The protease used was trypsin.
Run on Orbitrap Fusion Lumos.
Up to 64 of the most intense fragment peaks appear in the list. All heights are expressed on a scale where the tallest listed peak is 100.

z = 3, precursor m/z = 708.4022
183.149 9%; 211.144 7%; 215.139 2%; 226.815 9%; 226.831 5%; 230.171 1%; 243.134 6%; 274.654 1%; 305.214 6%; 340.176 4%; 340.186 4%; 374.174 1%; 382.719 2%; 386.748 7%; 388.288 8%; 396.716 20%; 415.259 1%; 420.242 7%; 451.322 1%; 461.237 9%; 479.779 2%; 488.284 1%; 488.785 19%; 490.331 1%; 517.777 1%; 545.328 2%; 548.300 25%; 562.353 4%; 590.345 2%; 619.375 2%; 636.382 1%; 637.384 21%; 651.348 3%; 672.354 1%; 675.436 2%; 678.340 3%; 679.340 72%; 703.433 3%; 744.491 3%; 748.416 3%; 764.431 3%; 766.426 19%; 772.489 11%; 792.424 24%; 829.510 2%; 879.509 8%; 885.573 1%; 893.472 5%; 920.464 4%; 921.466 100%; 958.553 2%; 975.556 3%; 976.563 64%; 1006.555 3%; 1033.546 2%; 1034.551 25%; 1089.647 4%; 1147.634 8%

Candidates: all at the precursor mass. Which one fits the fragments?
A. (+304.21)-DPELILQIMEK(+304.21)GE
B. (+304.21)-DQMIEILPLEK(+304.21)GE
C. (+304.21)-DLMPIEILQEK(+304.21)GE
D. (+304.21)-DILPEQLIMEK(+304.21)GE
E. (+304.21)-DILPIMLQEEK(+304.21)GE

Candidate B. Matched b and y ions per candidate: 3 for A, 14 for B, 3 for C, 3 for D and 3 for E.

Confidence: 99%
What each peak is: 637.384 [y3] | 766.426 [y4] | 879.509 [y5] | 976.563 [y6] | 488.785 [y6++] | 1089.647 [y7] | 545.328 [y7++] | 420.242 [b1] | 548.300 [b2] | 679.340 [b3] | 792.424 [b4] | 921.466 [b5] | 1034.551 [b6] | 1147.634 [b7] | 619.375 [y3-H2O] | 748.416 [y4-H2O] | 958.553 [y6-H2O] | 479.779 [y6-H2O++] | 651.348 [a3] | 764.431 [a4] | 893.472 [a5] | 1006.555 [a6] | 183.149 [internal LP-CO] | 211.144 [internal LP] | 215.139 [internal IE-CO] | 243.134 [internal IE] | 340.186 [internal PLE] | 374.174 [internal MIE] | 490.331 [internal K(+304.21)G] | 562.353 [internal EK(+304.21)] | 675.436 [internal LEK(+304.21)] | 772.489 [internal PLEK(+304.21)] | 829.510 [internal PLEK(+304.21)G] | 305.214 [intact tag]